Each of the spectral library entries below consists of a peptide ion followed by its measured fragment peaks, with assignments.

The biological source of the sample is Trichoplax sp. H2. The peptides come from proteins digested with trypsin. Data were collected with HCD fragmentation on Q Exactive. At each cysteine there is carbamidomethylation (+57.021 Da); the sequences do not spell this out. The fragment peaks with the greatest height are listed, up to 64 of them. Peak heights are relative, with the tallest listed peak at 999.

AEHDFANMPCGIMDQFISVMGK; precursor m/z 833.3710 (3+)
173.13   62 internal-IS-CO, 186.12   114 y2-H2O, 201.12   104 internal-IS, 204.13   580 y2, 224.10   216, 230.09   239 internal-PC-CO, 244.09   131 internal-DQ, 253.09   116 internal-HD,
258.09   360 internal-PC, 315.11   361 internal-PCG, 331.14   79 internal-CGI, 332.14   64, 335.17   719 y3, 338.14   95 b3, 375.13   104 internal-MDQ, 391.16   75 internal-DQF,
400.20   276, 412.17   87, 428.19   212 internal-PCGI, 434.24   212 y4, 450.17   58 b8-NH3²⁺, 453.17   177 b4, 458.68   74 b8²⁺, 521.27   703 y5,
522.20   70 internal-MDQF, 531.24   65, 550.21   101, 559.24   110 internal-PCGIM, 572.24   62 a5, 585.23   72, 600.23   181 b5, 606.75   78,
615.73   91 b11²⁺, 634.36   302 y6, 671.27   237 b6, 672.27   135 b12²⁺, 674.26   144 internal-PCGIMD, 690.28   69, 716.28   90, 757.32   62 a7,
768.29   66 b7-NH3, 781.42   307 y7, 785.32   636 b7, 791.87   291 y14²⁺, 802.31   67, 803.36   55, 840.36   104, 888.36   105 a8,
892.46   127 y8-NH3, 898.33   80, 899.32   122 b8-NH3, 909.48   193 y8, 916.36   999 b8, 1024.51   403 y9, 1039.50   80, 1137.57   56,
1138.55   78, 1155.55   593 y10, 1230.46   187 b11, 1268.63   77 y11, 1325.65   234 y12, 1343.54   98 b12, 1485.69   61 y13, 1582.73   81 y14
Certainty: 0.99

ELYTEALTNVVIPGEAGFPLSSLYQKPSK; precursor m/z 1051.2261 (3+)
216.10   67 internal-TN, 225.12   64 b2-H2O, 231.10   48 internal-TE, 242.15   49, 243.13   212 b2, 247.11   56 internal-YT-H2O, 265.12   47 internal-YT, 284.12   137 internal-PGE,
302.13   87 internal-TEA, 313.18   158 y3-H2O, 315.13   54 internal-GEAG, 315.16   127 internal-TNV, 331.20   238 y3, 341.14   67, 355.16   100 internal-PGEA, 376.15   44 internal-YTE-H2O,
394.16   68 internal-YTE, 397.21   50 internal-IPGE, 406.19   49 b3, 414.23   162 internal-TNVV, 415.22   52, 428.21   66, 432.20   61, 459.29   64 y4,
471.22   109, 489.23   108 b4-H2O, 527.31   98, 531.25   77, 559.25   149 internal-PGEAGF, 560.26   91, 600.26   80, 618.27   75 b5-H2O,
624.35   80 y11²⁺, 662.40   61, 689.31   127 b6-H2O, 707.32   98 b6, 750.41   49 y6, 761.91   47 y14²⁺, 802.39   61 b7-H2O, 820.41   52 b7,
848.47   46, 894.96   46 y17-NH3²⁺, 903.47   999 y17²⁺, 917.50   47, 917.95   58, 918.45   97, 960.01   147 y18²⁺, 977.51   60,
1009.54   46 y19²⁺, 1010.05   72 y19²⁺+i, 1037.56   50 y9, 1116.59   97, 1117.55   59, 1134.56   88 b10, 1163.61   109, 1223.67   67,
1247.70   374 y11, 1451.79   120 y13, 1475.75   90, 1522.81   65 y14, 1561.50   49, 1616.85   115, 1805.93   519 y17, 1919.00   57 y18
Certainty: 0.99

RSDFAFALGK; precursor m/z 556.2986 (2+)
84.04   149, 84.08   284 K-NH3 immonium, 86.10   999 L/I immonium, 86.10   29, 87.06   134, 88.04   70 D immonium, 96.76   57, 101.07   53,
102.06   112, 104.05   56, 110.07   81, 120.08   296 F immonium, 129.07   51, 129.10   513 y1-H2O, 130.09   146 y1-NH3, 132.08   92,
136.08   154, 141.10   51, 145.10   82, 146.06   28, 147.08   58, 147.11   283 y1, 157.06   48, 169.13   102,
171.08   30, 171.11   78, 173.13   72, 175.12   155, 183.11   29, 186.12   74 y2-H2O, 195.09   29, 197.13   61,
199.07   57, 201.12   56, 204.13   229 y2, 218.15   154, 226.08   53, 233.13   281, 233.16   100, 237.12   56,
243.11   93, 246.13   87, 261.13   74, 261.97   49, 317.22   81 y3, 322.19   62, 342.18   46, 358.15   98,
372.12   26, 423.18   36, 457.22   55, 480.24   60, 536.28   48, 577.27   54 b5, 650.33   28, 680.36   92,
724.34   71 b6, 787.41   78, 794.40   28, 795.38   137 b7, 809.39   54, 838.43   47, 851.42   95, 908.46   44 b8
Certainty: 0.99

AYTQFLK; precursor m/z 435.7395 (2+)
70.07   99, 72.08   23, 72.08   298, 74.06   66 T immonium, 84.04   77 Q-NH3 immonium, 84.08   170 K-NH3 immonium, 86.09   26, 86.10   626 L/I immonium,
96.76   92, 101.07   20 Q immonium, 110.07   16, 110.84   15, 120.08   76 F immonium, 129.10   206 y1-H2O, 130.09   88 y1-NH3, 136.08   999 Y immonium,
136.09   28, 143.12   170, 144.50   15, 147.11   246 y1, 171.11   24, 175.12   110, 185.16   190, 204.13   21,
207.11   845 a2, 207.13   30, 213.08   23, 230.11   177 internal-TQ, 235.11   85 b2, 260.20   69 y2, 266.95   18, 329.67   40,
332.35   17, 377.18   163 internal-TQF, 391.22   37 y6-H2O²⁺, 407.26   109 y3, 426.74   20 prec-H2O²⁺, 535.32   20 y4, 636.37   185 y5, 644.09   19,
646.36   27
Certainty: 0.99